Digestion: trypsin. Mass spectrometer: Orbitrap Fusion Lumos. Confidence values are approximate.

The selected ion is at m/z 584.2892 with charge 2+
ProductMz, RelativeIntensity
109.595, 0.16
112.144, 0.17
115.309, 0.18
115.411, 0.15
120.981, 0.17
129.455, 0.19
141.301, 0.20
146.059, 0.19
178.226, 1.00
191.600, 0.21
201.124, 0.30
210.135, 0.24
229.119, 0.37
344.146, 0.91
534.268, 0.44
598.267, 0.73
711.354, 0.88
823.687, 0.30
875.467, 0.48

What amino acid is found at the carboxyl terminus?
Residue: arginine (R).

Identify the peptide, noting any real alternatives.
#1 LDDLIEM(ox)FR	very high

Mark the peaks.
a2 (201.124), b2 (229.119), b3 (344.146), y4-CH4SO (534.268), y4 (598.267), y5 (711.354), y7-CH4SO (875.467)